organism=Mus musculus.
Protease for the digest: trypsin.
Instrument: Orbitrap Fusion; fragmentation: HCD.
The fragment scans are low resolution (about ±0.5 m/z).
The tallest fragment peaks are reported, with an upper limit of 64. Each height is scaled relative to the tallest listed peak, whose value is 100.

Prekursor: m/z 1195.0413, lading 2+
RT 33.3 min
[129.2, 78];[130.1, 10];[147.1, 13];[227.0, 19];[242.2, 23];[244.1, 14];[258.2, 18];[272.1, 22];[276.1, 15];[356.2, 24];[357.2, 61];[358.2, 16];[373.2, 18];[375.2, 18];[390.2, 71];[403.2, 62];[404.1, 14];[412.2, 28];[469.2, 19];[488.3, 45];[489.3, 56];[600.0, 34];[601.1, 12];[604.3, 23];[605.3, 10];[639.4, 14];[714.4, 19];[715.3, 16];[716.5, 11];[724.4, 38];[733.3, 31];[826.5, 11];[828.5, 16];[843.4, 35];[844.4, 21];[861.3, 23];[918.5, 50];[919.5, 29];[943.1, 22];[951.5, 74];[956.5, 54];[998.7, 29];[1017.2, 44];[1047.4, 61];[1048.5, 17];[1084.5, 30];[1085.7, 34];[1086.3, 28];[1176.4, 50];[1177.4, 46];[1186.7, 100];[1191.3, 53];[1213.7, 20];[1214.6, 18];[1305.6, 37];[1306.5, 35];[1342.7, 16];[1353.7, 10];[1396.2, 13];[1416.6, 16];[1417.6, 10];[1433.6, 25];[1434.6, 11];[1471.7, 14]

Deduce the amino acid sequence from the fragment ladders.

The precursor at m/z 1195.0413, charge 2+, has a neutral mass of 2388.068 Da.

y ladder (C-terminus first), start = water + proton (19.018):
y1 147.1: +128.1 = K/Q
y2 276.1: +129.0 = E
y3 390.2: +114.1 = N
y4 489.3: +99.1 = V
y5 604.3: +115.0 = D
y6 733.3: +129.0 = E
y7 861.3: +128.0 = K/Q
y8 918.5: +57.2 = G
y9 1047.4: +128.9 = E
y10 1176.4: +129.0 = E
y11 1305.6: +129.2 = E
y12 1433.6: +128.0 = K/Q
Taking the last y ion from MH+ leaves 955.5 = a gap that this step does not resolve

b ladder from the N-terminus, baseline proton = 1.007:
b2 242.2: +241.2 = perhaps K/Q + L/I (order unknown)
b3 357.2: +115.0 = D
b4 488.3: +131.1 = M
b6 714.4: +226.1 = perhaps E + P, or L/I + L/I (order unknown)
b7 843.4: +129.0 = E
b8 956.5: +113.1 = L/I
b9 1084.5: +128.0 = K/Q
b10 1213.7: +129.2 = E
b11 1342.7: +129.0 = E
b12 1471.7: +129.0 = E

Together the steps give (241.2 Da)DM(226.1 Da)EL(K/Q)EEEG(K/Q)EDVNE(K/Q), with each open stretch written as its mass. L is written for L/I.

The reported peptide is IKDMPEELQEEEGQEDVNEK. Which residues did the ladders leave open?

- IK: calculated 241.179, observed 241.2
- PE: calculated 226.095, observed 226.1
Its calculated mass is 2388.064 Da, and the precursor gives 2388.068.

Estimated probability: 99%
Assigned peaks: 129.2 (y1-H2O) | 147.1 (y1) | 242.2 (b2) | 258.2 (y2-H2O) | 276.1 (y2) | 357.2 (b3) | 358.2 (b3 isotope) | 373.2 (y3-NH3) | 390.2 (y3) | 488.3 (b4) | 489.3 (y4) | 604.3 (y5) | 605.3 (y5 isotope) | 714.4 (b6) | 733.3 (y6) | 843.4 (b7) | 861.3 (y7) | 918.5 (y8) | 919.5 (y8 isotope) | 951.5 (y16^2+) | 956.5 (b8) | 1017.2 (y17^2+) | 1047.4 (y9) | 1048.5 (y9 isotope) | 1084.5 (b9) | 1176.4 (y10) | 1177.4 (y10 isotope) | 1213.7 (b10) | 1214.6 (b10 isotope) | 1305.6 (y11) | 1306.5 (y11 isotope) | 1342.7 (b11) | 1416.6 (y12-NH3) | 1417.6 (y12-NH3 isotope) | 1433.6 (y12) | 1434.6 (y12 isotope) | 1471.7 (b12)